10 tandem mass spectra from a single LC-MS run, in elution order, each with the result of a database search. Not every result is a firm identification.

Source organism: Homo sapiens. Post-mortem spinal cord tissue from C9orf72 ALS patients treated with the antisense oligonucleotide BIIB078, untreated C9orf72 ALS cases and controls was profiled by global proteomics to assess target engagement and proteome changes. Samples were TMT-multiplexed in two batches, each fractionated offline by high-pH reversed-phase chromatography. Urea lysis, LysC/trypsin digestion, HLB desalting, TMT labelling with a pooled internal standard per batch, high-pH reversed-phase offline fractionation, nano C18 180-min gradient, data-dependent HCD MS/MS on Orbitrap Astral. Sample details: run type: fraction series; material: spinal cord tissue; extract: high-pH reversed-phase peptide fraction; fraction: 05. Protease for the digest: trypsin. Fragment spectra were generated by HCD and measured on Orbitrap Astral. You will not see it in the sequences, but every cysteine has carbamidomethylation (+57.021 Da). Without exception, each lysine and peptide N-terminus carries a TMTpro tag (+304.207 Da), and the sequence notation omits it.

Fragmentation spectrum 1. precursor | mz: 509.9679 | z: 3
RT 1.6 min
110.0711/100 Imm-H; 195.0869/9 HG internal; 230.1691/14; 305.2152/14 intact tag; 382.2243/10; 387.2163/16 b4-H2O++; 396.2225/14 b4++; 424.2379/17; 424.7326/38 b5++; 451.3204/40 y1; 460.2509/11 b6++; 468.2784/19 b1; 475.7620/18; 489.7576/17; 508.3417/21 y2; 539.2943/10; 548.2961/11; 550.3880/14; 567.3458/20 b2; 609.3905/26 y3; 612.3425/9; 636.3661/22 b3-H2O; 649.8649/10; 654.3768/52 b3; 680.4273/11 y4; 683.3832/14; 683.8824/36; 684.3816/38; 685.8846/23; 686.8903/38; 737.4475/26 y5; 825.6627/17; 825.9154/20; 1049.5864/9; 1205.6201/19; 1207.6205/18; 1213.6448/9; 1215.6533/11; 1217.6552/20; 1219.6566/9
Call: YVSHGATGK
Conf.: 90%

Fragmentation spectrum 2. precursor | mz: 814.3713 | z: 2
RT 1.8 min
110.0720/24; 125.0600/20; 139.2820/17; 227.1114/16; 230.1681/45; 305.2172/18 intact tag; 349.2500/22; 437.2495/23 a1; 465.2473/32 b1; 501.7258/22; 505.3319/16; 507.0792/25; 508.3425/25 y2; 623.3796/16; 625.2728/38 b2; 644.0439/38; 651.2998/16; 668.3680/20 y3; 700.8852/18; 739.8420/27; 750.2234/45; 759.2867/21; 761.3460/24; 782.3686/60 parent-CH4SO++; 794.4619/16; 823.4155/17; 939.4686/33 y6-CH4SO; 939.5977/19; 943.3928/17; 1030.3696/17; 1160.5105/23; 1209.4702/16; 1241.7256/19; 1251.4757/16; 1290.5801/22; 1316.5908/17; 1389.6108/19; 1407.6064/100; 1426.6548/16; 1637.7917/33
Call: CCM[Oxidation]GMCGK
Conf.: 50%
Other possibilities: CCMGM[Oxidation]CGK (prob. 40%)
Too few site-determining ions to place the modification firmly.
Organism: Homo sapiens

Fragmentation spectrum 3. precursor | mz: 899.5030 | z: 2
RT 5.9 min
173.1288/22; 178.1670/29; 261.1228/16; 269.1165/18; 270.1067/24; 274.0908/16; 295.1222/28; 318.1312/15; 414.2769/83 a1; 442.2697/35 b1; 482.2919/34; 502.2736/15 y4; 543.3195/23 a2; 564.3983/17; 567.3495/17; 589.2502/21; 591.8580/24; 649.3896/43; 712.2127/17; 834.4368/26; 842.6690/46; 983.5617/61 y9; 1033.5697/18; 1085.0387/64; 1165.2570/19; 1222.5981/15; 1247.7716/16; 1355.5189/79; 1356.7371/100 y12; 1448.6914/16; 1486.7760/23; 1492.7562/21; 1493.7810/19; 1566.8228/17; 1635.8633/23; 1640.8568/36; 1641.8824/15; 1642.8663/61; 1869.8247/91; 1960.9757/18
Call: HEMLPASLIQAQR
Conf.: 90%
Organism: Homo sapiens

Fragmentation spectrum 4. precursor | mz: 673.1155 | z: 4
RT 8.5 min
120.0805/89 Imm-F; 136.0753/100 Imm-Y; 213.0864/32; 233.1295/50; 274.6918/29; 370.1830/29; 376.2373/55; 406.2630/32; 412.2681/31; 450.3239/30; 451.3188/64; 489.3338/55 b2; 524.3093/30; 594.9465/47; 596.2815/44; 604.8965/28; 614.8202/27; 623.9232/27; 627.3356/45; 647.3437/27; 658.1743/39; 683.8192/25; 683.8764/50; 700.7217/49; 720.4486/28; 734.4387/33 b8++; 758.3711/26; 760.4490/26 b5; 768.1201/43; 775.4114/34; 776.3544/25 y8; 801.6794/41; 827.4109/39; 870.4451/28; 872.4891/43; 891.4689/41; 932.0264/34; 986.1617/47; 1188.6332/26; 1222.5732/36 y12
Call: AIGDVFQKPYVSGEADAASR
Conf.: 60%
Other possibilities: something else (prob. 40%)

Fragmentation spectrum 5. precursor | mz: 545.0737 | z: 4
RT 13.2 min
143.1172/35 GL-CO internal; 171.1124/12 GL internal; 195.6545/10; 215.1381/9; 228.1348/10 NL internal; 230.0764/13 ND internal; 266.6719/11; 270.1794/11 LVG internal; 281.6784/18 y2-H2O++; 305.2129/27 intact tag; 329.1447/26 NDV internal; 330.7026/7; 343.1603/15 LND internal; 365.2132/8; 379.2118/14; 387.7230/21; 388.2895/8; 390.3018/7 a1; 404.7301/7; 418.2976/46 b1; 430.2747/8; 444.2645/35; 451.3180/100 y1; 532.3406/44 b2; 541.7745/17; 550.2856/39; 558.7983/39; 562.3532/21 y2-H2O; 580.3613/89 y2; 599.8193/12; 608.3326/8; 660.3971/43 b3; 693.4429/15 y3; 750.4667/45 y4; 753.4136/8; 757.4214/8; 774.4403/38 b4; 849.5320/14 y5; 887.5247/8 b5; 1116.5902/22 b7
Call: LNQNLNDVLVGLEK
Conf.: 99%
Organism: Homo sapiens

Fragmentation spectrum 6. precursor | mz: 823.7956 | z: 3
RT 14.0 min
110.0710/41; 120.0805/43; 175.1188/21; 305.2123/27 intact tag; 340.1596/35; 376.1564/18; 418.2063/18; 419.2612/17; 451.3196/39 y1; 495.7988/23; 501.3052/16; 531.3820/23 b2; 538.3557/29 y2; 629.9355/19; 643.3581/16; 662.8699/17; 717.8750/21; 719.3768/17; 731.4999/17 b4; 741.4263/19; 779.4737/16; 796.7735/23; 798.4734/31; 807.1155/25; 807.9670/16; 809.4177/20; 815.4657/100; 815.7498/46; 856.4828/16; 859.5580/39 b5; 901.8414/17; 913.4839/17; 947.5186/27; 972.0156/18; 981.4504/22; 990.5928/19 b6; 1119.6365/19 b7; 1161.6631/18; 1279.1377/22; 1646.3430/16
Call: LISLQMETTGLIDPDSK
Conf.: 90%
Organism: Homo sapiens

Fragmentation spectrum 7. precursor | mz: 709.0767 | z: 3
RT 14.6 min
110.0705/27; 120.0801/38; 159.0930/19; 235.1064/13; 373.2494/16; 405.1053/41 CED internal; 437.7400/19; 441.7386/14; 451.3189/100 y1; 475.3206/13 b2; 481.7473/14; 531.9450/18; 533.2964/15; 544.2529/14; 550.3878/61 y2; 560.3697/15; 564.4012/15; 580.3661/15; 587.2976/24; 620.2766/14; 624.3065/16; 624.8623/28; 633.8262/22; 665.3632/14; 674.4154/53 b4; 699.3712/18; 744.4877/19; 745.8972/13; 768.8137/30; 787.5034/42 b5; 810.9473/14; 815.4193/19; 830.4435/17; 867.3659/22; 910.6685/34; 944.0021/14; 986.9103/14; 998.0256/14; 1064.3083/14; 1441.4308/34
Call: VAQALCEDLSALVK
Conf.: 90%
Organism: Homo sapiens

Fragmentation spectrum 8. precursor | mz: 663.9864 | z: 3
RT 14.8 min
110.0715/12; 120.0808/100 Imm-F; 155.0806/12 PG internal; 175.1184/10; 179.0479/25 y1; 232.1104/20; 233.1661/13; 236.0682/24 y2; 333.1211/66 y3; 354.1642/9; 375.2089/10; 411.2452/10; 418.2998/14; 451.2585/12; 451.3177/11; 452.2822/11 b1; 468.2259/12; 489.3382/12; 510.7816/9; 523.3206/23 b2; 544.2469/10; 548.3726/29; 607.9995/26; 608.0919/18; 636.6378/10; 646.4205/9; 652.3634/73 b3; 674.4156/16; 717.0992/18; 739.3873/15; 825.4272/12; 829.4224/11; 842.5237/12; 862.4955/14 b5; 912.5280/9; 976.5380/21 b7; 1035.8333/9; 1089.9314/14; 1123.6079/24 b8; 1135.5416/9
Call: FAEPIGGFQCVFPGC
Conf.: 99%
Organism: Homo sapiens

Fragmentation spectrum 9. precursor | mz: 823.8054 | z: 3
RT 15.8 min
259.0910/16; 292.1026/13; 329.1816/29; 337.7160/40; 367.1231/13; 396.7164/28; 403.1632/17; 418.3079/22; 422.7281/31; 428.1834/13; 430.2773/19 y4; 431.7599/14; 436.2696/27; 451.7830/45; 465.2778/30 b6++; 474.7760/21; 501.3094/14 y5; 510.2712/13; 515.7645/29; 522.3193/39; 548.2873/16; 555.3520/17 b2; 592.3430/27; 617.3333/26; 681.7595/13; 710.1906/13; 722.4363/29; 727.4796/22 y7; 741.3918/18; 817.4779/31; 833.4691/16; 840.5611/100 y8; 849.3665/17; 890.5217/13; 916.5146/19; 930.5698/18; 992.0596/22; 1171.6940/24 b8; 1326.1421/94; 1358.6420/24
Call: IHFGGLIEEDDVILLAAALR
Conf.: 90%
Organism: Homo sapiens

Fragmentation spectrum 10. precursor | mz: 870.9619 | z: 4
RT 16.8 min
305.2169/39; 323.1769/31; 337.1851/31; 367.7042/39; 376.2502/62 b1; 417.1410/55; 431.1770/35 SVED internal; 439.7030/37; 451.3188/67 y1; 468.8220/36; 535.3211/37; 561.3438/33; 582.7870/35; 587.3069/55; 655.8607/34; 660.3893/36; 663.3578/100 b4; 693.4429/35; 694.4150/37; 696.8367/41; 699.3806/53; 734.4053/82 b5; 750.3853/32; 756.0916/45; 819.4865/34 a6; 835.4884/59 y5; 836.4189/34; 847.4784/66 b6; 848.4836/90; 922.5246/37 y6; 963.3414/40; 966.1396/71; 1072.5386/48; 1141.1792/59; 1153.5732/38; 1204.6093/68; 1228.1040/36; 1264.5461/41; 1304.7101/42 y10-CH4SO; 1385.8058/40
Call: AGTEALPDGLSVEDILNLLGM[Oxidation]ESAANQK
Conf.: 90%
Organism: Homo sapiens